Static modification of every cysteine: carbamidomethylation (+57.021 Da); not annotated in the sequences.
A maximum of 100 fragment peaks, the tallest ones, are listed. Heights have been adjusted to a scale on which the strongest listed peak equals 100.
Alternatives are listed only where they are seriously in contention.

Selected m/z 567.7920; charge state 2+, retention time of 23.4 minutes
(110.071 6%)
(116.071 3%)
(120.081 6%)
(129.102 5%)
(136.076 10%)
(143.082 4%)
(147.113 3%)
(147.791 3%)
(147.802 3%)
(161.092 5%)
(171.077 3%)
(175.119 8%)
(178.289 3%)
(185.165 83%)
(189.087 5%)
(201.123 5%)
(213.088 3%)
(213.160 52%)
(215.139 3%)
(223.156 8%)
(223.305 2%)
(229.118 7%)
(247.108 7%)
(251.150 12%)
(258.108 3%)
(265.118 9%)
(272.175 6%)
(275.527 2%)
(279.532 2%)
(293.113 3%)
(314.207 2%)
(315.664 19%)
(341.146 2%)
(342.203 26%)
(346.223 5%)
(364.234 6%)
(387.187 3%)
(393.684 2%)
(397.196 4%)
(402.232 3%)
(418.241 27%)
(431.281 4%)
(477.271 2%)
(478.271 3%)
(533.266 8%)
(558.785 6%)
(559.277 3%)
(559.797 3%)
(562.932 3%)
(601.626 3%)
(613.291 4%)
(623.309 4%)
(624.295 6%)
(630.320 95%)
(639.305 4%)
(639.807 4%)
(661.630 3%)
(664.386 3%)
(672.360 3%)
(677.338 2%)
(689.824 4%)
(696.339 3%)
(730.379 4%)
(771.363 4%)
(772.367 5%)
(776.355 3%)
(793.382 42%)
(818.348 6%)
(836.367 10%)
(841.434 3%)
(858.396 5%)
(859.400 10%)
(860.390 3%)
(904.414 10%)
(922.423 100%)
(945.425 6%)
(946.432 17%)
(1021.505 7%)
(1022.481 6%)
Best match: LVEYPN[Deamidated]ATAR
Estimated probability: 99%
Modifications: deamidation on N6
Molecular formula: C50H79N13O17
Theoretical neutral mass: 1133.5717 Da
Precursor error: -2.0 ppm
Backbone bonds with an ion: 6 of 9
Precursor neutral mass: 1133.569 Da
Peak labels: 136.076 (imm(Y)) | 175.119 (y1) | 185.165 (a2) | 201.123 (int VE-CO) | 213.088 (int PN[Deamidated]) | 213.160 (b2) | 229.118 (int VE) | 265.118 (int EY-CO) | 293.113 (int EY) | 314.207 (a3) | 315.664 (y6^2) | 342.203 (b3) | 397.196 (y7^2) | 418.241 (y4) | 533.266 (y5) | 558.785 (prec-H2O^2) | 559.277 (prec-NH3^2) | 613.291 (y6-NH3) | 630.320 (y6) | 771.363 (b7-NH3) | 776.355 (y7-NH3) | 793.382 (y7) | 904.414 (y8-H2O) | 922.423 (y8)

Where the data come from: Proteins were cut into peptides with trypsin. Acquisition: HCD on LTQ Orbitrap.